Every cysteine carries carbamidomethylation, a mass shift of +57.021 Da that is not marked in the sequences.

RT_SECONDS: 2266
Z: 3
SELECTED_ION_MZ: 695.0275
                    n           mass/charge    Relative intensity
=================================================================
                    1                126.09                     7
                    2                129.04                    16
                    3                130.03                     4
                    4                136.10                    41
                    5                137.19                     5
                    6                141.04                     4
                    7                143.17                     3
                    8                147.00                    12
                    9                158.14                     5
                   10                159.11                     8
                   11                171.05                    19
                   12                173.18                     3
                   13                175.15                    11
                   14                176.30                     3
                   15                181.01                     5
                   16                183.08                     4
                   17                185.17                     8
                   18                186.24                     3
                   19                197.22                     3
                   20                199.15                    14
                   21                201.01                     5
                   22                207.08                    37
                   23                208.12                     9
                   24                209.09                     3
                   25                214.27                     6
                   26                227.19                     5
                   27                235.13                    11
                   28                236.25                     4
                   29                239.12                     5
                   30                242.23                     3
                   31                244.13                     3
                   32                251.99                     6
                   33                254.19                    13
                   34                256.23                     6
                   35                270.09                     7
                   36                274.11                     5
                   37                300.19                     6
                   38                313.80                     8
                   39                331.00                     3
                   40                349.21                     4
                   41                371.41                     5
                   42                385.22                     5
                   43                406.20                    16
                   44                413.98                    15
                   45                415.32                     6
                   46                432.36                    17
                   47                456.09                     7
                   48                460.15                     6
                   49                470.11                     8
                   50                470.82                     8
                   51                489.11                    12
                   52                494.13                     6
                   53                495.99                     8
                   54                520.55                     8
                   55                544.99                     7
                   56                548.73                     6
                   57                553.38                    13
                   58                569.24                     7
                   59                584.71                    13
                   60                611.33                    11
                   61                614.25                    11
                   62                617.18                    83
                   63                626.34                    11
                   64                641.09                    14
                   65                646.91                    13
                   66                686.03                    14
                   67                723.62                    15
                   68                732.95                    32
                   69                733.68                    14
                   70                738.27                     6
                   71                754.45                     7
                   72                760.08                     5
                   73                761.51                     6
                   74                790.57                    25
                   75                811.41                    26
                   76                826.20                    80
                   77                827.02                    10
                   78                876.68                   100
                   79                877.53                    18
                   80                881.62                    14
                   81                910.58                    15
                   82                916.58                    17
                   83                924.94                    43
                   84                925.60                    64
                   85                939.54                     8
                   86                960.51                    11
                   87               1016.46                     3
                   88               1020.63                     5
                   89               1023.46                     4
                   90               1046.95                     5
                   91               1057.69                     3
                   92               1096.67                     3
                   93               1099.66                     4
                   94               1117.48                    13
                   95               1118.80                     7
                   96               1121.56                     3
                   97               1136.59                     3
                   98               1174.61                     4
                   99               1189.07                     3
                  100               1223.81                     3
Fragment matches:
mz,ion
175.15,y1+
432.36,y4+
626.34,y6+
313.80,y6++
754.45,y8+
811.41,y9+
406.20,y9++
910.58,y10+
1136.59,y12+
646.91,y13++
470.11,y14+++
732.95,y15++
489.11,y15+++
790.57,y16++
826.20,y17++
876.68,y18++
924.94,y19++
617.18,y19+++
960.51,y20++
641.09,y20+++
235.13,b2+
207.08,a2+
136.10,immonium Y
Candidate: YAPTADGDRLIVGGAGHTVGR (very high)
Mods: none; Formula: C89H143N29O29; Monoisotopic mass: 2082.0606 Da; Backbone bonds with an ion: 15 of 20; Protein match: FAD dependent oxidoreductase (MSMEI_0621, I7FWQ6); Residues: 299-319; Species: Mycolicibacterium smegmatis; Precursor neutral mass: 2082.061 Da

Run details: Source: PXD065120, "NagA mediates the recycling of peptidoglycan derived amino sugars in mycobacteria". Organism(s): Mycolicibacterium smegmatis. Sample details: material: whole cells; medium: Middlebrook 7H9; time: mid-exponential phase (OD600 0.8); genotype: wild type. The peptides result from digestion with trypsin. Measurements were performed with Orbitrap Fusion as the instrument. Fragment masses are of low resolution, good to about 0.5 m/z.